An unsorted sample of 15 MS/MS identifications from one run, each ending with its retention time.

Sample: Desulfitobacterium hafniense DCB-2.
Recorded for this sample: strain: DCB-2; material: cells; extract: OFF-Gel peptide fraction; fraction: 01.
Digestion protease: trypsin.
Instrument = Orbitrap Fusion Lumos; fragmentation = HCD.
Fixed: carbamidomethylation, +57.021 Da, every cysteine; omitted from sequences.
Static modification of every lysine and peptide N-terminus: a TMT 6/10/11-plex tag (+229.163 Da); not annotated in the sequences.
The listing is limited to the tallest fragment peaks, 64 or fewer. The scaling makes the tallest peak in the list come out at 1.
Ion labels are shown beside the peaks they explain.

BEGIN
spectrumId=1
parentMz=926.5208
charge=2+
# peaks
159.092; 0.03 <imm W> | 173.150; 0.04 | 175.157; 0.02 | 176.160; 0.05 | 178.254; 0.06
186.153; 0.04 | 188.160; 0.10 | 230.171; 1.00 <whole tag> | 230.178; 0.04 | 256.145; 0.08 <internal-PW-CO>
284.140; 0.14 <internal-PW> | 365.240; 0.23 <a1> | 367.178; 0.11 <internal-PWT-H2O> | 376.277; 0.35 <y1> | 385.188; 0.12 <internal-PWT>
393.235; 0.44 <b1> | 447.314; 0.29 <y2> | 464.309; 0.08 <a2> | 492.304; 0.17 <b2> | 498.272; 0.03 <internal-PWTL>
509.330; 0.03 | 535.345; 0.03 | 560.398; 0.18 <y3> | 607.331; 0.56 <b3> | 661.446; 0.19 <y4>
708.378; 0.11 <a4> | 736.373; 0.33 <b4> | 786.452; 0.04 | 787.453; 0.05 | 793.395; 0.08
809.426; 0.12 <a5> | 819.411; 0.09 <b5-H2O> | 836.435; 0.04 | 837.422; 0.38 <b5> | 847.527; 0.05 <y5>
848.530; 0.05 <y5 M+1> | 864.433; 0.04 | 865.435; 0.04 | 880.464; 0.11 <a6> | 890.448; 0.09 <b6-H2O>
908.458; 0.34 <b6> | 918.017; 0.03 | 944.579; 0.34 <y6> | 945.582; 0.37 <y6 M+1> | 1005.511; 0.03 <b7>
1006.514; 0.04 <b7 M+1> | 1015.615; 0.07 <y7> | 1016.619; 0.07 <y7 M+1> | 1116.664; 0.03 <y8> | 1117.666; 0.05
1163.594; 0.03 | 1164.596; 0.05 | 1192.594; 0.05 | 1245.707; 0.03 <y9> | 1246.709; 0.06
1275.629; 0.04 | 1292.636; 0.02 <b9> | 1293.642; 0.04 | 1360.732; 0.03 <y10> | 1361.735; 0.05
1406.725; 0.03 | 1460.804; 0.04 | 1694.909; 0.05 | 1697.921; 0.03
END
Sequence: YVDETAPWTLAK 99%
tR = 98.7 min

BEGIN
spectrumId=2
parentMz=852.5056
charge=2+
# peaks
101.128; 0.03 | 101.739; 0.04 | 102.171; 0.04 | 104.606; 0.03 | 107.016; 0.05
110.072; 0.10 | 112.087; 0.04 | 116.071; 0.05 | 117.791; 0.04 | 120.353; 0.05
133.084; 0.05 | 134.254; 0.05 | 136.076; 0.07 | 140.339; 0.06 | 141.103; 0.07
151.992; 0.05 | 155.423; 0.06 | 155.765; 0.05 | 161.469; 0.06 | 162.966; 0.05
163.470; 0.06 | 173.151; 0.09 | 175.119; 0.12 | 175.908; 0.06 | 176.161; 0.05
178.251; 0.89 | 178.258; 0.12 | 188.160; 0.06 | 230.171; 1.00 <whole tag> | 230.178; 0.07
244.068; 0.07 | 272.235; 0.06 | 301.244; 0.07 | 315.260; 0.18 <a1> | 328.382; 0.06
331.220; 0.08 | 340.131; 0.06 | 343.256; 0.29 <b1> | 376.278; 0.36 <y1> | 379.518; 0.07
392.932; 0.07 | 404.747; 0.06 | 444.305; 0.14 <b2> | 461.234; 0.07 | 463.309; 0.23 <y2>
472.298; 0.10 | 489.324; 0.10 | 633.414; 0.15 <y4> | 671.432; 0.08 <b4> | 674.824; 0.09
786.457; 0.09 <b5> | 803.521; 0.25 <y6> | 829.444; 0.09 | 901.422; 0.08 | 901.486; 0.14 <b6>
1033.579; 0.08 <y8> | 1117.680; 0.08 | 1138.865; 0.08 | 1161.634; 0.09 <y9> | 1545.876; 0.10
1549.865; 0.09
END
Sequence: ITVQDDGIGISK 99%
tR = 88.6 min

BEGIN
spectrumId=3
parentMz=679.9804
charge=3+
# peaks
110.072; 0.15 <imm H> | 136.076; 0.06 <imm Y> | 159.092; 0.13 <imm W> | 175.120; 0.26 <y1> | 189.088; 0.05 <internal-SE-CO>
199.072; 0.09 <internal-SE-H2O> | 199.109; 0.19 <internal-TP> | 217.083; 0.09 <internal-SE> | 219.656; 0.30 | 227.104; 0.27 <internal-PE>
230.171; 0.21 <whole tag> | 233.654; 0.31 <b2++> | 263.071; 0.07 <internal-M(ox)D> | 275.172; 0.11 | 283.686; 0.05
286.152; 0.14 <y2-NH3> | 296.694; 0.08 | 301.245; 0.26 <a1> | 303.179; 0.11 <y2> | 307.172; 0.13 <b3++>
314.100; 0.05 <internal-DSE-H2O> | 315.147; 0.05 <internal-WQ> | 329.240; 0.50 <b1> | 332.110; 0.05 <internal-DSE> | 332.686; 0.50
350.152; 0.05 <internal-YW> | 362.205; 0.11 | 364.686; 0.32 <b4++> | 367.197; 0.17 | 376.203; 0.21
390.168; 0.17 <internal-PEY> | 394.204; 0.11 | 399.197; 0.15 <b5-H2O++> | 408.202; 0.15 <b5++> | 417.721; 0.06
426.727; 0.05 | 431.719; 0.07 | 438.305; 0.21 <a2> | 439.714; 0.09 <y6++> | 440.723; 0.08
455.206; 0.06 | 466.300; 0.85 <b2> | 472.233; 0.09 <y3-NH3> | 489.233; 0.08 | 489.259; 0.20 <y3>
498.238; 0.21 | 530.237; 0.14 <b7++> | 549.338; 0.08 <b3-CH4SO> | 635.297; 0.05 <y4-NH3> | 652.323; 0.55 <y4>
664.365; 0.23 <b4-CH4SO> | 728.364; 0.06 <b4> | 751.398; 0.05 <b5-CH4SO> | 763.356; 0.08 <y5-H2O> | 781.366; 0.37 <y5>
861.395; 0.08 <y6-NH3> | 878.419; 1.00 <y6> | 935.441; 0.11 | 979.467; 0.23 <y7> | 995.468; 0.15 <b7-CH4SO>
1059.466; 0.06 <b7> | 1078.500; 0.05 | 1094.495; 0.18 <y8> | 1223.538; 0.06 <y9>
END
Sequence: VHM(ox)DSEDTPEYWQR 99%
tR = 64.7 min

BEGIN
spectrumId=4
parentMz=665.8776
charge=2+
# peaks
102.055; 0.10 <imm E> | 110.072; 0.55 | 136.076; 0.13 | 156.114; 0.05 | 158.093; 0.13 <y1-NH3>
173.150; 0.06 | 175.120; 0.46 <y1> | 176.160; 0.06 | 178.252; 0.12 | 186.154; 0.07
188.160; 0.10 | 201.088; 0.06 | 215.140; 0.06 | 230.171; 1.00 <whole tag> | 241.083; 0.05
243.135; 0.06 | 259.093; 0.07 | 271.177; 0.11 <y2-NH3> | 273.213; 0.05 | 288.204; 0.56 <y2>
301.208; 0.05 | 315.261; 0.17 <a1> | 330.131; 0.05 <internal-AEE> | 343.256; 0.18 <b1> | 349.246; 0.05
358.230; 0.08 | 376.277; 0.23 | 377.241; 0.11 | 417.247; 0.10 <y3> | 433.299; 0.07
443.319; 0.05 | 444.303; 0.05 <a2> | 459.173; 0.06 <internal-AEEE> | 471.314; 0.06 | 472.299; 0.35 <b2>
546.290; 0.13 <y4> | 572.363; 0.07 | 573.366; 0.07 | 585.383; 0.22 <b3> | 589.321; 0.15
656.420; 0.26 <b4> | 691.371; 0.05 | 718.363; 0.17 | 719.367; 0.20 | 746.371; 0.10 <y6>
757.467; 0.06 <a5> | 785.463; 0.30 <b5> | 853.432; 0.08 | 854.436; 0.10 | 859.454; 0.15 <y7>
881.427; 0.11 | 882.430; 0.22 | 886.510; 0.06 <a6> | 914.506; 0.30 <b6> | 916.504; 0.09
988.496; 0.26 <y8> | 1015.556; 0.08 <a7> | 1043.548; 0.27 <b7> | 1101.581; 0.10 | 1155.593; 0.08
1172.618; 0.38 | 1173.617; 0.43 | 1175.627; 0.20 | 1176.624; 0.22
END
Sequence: IEIAEEEIR 99%
tR = 84.3 min

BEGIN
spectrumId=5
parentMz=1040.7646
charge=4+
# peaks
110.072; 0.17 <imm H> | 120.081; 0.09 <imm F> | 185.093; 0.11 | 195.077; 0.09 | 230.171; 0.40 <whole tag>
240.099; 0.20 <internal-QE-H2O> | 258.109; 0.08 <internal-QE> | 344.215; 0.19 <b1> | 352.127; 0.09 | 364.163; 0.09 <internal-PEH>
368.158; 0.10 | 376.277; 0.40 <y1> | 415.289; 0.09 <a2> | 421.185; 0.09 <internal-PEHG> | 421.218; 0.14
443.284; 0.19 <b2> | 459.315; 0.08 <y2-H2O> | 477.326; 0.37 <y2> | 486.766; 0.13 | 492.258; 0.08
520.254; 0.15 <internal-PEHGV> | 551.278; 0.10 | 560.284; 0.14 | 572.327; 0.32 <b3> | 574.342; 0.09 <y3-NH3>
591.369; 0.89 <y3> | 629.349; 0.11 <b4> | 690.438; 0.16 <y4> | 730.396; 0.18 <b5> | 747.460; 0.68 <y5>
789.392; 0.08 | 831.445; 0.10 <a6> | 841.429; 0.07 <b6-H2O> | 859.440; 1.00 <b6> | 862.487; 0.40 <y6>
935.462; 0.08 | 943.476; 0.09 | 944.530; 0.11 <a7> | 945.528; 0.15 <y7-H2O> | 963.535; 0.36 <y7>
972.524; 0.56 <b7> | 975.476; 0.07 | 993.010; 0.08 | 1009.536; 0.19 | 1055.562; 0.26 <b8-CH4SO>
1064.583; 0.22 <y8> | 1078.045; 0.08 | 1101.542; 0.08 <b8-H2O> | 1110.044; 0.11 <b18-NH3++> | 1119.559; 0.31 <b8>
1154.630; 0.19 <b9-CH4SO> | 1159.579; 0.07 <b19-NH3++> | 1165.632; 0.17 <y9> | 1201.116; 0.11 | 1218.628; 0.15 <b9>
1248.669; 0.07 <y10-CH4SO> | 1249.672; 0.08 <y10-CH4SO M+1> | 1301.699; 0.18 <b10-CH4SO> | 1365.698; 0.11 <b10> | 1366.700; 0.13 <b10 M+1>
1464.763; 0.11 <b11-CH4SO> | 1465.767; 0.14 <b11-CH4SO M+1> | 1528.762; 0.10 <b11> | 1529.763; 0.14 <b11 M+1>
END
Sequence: NVEGTEIM(ox)VFYPEHGVSTVQEQQM(ox)TTTDGVNTK 99%
tR = 88.7 min

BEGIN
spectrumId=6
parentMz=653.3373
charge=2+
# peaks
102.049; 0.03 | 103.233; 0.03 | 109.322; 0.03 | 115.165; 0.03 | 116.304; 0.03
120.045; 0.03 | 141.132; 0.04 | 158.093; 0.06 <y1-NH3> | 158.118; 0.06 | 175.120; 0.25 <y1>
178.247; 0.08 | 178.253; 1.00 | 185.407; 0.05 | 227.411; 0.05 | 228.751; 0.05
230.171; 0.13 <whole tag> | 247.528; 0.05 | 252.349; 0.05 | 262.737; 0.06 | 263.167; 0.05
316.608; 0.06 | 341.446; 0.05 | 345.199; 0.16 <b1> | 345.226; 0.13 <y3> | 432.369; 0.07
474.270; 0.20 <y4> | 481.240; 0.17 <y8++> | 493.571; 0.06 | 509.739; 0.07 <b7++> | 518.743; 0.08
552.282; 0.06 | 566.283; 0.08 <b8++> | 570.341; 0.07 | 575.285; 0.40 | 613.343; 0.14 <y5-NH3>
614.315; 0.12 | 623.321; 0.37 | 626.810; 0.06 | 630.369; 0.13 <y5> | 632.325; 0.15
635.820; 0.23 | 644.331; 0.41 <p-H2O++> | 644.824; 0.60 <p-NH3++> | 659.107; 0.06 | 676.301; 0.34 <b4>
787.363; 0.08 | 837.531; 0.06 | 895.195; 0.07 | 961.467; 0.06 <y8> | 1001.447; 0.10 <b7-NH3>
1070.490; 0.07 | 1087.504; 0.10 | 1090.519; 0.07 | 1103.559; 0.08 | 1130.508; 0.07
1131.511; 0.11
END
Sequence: DESDREGIR 99%
tR = 40.7 min

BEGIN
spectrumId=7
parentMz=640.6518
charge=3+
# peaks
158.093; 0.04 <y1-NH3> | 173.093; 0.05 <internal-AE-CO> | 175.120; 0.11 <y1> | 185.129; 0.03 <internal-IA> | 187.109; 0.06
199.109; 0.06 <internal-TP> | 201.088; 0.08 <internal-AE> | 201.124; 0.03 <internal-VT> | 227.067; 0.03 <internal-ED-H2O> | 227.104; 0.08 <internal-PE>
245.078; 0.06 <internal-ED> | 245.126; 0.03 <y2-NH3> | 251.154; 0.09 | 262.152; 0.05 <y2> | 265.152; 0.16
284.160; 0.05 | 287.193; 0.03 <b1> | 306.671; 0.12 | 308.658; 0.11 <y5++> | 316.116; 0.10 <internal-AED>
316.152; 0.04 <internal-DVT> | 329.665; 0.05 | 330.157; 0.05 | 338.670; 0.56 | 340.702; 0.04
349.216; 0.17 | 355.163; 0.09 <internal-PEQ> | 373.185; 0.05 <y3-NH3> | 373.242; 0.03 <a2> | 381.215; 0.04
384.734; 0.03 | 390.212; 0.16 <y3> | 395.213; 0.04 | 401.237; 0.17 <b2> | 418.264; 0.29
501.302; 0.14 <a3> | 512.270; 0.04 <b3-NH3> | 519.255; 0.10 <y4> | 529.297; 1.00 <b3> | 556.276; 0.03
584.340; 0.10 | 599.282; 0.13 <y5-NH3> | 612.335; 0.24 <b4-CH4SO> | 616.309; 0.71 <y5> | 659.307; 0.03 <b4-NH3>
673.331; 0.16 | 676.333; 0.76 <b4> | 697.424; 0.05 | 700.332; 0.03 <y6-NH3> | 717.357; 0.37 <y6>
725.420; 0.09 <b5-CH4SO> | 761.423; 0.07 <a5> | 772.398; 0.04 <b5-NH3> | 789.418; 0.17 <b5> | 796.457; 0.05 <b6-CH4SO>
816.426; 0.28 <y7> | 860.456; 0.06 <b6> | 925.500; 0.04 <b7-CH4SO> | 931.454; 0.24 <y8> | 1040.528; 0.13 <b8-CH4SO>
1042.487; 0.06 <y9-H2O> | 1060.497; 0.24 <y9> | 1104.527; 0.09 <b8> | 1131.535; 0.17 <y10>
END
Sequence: GNQM(ox)IAEDVTPEQSR 99%
tR = 62.1 min

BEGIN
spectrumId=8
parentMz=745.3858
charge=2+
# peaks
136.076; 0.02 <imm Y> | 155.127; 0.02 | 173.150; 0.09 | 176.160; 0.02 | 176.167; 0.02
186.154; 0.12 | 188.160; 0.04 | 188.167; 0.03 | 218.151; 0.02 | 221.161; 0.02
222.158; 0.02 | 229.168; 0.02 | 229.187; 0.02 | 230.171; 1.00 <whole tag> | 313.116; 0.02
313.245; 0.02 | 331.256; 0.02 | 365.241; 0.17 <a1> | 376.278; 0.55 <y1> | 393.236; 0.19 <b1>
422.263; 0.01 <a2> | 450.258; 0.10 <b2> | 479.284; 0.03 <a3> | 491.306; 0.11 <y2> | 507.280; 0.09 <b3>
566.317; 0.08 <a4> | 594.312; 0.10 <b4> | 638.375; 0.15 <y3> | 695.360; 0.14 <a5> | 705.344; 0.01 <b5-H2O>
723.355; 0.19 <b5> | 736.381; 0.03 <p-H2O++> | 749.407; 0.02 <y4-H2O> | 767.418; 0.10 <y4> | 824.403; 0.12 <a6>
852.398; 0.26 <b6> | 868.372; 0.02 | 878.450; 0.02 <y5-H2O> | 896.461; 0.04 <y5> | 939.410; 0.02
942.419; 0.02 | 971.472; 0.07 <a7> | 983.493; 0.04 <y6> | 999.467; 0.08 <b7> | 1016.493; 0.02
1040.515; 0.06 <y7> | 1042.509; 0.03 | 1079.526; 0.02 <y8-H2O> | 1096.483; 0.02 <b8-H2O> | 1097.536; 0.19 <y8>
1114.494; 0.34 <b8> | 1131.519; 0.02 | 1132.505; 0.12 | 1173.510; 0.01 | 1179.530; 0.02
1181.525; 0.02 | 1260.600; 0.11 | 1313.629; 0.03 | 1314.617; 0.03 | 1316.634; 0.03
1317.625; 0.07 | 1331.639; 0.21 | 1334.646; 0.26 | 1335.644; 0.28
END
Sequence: YGGSEEFDK 99%
tR = 69.7 min

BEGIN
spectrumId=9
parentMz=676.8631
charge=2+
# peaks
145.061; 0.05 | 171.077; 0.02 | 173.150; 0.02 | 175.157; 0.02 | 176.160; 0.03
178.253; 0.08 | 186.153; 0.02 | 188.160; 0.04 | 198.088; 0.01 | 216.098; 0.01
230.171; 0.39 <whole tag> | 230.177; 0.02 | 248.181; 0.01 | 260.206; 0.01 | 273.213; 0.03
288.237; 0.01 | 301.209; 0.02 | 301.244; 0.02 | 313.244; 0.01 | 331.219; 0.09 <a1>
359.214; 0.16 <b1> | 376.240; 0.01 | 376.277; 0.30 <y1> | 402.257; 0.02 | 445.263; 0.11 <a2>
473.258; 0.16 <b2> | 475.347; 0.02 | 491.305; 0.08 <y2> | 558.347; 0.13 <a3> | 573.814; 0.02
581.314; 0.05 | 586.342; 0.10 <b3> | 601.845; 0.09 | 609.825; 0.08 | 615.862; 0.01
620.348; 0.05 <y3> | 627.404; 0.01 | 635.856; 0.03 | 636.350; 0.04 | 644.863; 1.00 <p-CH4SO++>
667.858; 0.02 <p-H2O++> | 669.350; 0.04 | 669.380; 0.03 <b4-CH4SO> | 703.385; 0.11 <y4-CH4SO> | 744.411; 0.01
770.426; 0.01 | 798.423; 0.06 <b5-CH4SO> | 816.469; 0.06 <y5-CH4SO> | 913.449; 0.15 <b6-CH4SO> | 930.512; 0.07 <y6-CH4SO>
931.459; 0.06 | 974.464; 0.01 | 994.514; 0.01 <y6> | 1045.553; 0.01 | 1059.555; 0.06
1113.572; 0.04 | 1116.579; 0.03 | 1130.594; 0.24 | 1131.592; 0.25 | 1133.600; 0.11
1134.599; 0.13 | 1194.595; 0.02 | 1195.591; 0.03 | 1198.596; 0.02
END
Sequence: ENLM(ox)EDK 99%
tR = 59.0 min

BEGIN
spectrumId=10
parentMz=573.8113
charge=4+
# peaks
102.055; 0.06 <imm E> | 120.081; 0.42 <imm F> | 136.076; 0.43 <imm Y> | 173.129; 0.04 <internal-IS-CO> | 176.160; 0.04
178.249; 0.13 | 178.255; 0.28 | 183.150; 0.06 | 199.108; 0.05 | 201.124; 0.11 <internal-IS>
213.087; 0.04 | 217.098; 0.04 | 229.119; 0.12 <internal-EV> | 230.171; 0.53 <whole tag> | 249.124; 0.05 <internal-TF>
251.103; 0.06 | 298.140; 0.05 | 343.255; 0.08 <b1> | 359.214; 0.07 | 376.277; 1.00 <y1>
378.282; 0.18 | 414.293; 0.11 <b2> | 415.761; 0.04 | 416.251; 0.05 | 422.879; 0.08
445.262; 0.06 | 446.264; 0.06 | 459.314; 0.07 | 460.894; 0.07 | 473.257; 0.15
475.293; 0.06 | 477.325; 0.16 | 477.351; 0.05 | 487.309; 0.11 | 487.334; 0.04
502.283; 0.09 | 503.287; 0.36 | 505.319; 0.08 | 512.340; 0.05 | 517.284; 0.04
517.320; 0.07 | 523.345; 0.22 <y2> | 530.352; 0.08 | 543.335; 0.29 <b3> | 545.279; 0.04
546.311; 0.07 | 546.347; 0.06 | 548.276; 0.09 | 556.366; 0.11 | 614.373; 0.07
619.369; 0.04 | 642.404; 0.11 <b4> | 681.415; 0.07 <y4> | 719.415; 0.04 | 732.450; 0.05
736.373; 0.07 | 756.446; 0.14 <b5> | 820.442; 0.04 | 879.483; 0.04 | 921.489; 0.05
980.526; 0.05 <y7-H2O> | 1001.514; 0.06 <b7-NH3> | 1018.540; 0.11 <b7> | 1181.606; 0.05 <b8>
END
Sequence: IAEVNFDYISTEGTFK 99%
tR = 109.2 min

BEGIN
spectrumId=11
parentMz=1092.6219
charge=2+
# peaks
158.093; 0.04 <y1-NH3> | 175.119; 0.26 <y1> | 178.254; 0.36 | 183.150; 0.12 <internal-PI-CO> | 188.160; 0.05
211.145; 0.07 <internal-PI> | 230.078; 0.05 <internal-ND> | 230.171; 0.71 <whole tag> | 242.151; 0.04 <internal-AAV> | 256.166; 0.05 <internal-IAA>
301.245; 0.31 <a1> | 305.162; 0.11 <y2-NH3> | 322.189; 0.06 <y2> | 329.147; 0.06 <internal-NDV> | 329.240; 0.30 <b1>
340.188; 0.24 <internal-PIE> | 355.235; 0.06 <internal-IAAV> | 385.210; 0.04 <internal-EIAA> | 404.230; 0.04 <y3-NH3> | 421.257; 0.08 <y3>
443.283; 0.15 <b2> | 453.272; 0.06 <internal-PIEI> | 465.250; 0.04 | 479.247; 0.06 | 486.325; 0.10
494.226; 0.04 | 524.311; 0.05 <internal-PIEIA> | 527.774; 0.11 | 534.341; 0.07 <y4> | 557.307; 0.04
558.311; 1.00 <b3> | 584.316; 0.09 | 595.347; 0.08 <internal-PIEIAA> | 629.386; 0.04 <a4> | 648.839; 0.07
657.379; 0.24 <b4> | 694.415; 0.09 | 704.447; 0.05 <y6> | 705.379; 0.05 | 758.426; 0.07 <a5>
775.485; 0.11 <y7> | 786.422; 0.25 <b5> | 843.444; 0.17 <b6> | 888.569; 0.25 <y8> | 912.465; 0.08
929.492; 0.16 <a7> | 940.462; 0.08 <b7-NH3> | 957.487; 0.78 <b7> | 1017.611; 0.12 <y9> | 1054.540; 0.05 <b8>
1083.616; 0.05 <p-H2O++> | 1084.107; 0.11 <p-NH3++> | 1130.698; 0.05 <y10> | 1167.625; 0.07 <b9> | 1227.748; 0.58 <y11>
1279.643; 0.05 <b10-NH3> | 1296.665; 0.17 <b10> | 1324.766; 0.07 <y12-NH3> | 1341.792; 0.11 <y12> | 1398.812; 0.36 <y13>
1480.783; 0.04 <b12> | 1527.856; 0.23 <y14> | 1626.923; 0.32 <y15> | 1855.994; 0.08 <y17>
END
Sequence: VNDVEGNPIEIAAVIVFR 99%
tR = 129.0 min

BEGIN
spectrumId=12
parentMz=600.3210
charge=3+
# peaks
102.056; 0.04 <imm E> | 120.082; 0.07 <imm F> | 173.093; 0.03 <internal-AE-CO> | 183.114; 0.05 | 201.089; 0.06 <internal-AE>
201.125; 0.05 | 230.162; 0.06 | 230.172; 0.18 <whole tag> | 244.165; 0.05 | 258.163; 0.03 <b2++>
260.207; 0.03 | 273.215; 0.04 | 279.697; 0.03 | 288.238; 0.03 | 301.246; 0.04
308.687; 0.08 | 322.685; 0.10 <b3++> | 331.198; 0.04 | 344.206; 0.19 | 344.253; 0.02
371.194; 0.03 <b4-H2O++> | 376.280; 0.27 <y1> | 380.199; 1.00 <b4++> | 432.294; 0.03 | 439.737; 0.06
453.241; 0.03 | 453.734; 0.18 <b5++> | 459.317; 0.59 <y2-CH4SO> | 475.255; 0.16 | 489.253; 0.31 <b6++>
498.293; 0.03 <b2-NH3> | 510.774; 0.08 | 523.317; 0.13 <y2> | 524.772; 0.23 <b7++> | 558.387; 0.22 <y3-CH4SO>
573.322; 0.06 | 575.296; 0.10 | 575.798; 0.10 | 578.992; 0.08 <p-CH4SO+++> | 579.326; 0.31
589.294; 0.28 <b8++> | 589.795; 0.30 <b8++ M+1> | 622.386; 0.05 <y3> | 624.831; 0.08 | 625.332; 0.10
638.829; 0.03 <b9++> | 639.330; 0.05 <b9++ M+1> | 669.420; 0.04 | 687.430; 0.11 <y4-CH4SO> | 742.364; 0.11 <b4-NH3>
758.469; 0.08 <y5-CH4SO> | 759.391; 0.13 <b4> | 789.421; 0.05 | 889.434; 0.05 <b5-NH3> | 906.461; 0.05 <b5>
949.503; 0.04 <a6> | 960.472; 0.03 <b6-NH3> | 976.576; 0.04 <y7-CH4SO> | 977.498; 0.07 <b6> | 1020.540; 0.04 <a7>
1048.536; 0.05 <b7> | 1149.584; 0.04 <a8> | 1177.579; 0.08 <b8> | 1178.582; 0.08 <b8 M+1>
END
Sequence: REEDFAAEVM(ox)K 99%
tR = 69.6 min

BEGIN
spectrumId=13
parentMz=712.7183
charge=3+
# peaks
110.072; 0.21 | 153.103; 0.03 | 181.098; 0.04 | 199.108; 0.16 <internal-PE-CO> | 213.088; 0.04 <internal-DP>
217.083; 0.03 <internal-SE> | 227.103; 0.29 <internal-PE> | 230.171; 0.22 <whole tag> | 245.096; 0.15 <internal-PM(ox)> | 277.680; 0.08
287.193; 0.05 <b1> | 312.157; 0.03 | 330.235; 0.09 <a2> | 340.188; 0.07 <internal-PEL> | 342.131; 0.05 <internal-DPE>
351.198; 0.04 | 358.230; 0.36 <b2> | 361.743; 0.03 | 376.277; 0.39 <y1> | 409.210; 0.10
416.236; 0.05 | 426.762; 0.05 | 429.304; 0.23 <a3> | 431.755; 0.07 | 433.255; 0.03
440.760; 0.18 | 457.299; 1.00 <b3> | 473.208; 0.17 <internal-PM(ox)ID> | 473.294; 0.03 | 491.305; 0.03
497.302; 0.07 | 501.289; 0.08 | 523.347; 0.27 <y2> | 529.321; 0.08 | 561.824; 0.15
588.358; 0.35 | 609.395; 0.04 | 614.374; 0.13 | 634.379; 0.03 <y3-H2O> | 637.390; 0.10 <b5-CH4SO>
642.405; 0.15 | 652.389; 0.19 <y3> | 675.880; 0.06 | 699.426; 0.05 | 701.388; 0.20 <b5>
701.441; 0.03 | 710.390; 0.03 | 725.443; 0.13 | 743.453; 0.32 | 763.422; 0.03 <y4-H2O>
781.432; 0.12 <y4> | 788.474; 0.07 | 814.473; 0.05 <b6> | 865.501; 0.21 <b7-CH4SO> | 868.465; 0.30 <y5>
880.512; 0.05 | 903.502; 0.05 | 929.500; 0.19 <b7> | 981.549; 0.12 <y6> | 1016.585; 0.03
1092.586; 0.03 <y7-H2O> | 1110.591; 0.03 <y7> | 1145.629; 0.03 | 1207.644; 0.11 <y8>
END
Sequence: GAVPM(ox)IDPELSEEFK 99%
tR = 100.2 min

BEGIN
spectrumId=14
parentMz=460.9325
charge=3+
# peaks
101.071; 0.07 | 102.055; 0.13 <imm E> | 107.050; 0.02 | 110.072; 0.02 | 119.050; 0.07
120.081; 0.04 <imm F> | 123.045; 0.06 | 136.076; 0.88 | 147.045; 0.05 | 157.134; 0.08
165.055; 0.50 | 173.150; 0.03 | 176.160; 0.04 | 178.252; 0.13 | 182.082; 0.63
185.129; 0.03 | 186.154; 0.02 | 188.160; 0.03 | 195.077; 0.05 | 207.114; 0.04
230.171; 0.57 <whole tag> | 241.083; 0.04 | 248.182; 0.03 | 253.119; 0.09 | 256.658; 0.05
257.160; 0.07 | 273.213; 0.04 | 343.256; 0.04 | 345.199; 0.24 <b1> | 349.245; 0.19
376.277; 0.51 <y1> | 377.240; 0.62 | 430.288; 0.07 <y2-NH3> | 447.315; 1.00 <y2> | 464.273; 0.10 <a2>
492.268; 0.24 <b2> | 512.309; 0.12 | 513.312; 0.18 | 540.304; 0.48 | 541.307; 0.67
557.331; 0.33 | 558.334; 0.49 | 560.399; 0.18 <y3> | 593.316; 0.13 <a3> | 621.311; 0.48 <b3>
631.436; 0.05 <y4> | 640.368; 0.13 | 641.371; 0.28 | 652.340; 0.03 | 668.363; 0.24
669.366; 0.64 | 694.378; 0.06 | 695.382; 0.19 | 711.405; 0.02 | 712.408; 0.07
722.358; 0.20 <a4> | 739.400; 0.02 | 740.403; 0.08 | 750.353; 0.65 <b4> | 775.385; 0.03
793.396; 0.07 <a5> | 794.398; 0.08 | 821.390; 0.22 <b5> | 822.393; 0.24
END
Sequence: DFEEALAK 99%
tR = 85.2 min

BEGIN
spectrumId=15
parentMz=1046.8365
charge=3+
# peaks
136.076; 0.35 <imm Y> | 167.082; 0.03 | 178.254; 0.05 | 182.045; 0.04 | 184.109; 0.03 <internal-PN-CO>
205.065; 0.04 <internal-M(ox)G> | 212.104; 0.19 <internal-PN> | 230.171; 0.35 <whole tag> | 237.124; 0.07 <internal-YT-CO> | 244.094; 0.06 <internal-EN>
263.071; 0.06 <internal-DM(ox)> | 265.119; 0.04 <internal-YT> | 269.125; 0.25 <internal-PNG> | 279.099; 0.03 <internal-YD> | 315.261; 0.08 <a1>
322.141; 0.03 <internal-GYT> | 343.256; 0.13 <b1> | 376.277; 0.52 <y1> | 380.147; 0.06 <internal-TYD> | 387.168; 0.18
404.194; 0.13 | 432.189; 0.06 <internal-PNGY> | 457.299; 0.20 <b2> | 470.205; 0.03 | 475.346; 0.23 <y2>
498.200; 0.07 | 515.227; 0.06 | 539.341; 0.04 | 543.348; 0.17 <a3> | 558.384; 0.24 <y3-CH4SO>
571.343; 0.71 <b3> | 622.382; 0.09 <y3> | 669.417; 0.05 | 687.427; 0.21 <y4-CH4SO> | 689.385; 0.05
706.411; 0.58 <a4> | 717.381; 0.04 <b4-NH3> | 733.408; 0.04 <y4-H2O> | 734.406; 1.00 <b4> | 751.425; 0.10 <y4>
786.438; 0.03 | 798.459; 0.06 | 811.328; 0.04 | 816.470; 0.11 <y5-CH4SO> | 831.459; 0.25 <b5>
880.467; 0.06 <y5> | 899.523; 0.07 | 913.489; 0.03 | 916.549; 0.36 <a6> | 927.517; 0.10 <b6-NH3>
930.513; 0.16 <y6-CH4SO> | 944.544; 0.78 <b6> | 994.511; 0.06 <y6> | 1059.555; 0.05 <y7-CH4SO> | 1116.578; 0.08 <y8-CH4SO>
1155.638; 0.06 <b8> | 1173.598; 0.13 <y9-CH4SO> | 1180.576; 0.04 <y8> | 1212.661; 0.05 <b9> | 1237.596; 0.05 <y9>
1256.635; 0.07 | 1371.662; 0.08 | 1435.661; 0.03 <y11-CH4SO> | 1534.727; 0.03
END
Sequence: LNNYPLPNGYTYDM(ox)GGENEEM(ox)VK 99%
tR = 90.6 min